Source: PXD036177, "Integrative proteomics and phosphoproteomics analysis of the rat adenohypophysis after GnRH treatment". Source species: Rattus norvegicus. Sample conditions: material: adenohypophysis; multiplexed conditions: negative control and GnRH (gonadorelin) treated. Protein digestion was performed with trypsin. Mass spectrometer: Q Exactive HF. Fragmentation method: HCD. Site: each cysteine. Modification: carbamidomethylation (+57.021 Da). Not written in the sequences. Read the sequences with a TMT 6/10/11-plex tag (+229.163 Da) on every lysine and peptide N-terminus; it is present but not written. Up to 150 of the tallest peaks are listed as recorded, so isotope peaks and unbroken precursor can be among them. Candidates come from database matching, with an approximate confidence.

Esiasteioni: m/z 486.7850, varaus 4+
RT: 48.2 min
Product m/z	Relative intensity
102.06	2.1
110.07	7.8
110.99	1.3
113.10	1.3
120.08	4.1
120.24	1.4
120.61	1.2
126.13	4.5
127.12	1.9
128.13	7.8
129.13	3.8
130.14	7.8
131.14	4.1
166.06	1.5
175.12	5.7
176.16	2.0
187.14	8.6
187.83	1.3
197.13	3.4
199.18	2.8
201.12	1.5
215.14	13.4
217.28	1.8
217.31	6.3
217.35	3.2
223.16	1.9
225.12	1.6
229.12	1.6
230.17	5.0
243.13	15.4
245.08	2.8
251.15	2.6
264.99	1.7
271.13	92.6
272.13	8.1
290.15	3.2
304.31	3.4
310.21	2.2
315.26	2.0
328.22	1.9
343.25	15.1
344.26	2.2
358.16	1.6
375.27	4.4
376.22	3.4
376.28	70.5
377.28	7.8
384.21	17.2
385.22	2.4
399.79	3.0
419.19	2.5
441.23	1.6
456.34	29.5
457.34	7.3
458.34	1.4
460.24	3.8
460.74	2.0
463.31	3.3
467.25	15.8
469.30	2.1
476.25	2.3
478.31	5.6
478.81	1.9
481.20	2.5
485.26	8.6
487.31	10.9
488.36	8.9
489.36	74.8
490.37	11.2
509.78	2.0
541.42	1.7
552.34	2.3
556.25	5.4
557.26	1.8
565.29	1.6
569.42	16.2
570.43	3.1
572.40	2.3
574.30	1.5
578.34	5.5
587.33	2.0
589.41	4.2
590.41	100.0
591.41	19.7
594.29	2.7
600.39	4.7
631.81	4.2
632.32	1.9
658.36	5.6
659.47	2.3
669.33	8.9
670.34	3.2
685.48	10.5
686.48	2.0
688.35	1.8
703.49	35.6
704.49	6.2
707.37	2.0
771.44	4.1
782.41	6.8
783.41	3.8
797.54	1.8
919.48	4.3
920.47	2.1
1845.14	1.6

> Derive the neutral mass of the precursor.
Computed: 1943.111 Da. Method: (m/z − 1.00728) × 4.

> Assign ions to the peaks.
y1 +R (175.12); y2 +D (290.15); y3 +E (419.19); y4 +H (556.25); y5 +L (669.33); y6 +L (782.41); y7 +H (919.48); y7^2 (460.24); y8^2 +V (509.78); y9^2 +E (574.30); y10^2 +D (631.81); y11^2 +L (688.35); b1 +L (343.25); b2 +L (456.34); b3 +I (569.42); b5 +LD (797.54); y9-H2O^2 (565.29); a1 (315.26); a3 (541.42); immonium E (102.06); immonium H (110.07); tag ion (230.17); reporter (126.13); reporter (127.12); reporter (128.13); reporter (129.13); reporter (130.14); reporter (131.14); b2 iso1 (457.34); y7^2 iso1 (460.74); y4 iso1 (557.26); b3 iso1 (570.43); y5 iso1 (670.34); y6 iso1 (783.41); y7 iso1 (920.47)

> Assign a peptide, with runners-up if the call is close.
LLILDEVHLLHEDR, probability 99%

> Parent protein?
Activating signal cointegrator 1 complex subunit 3 (Ascc3, F1LPQ2), residues 608 to 621.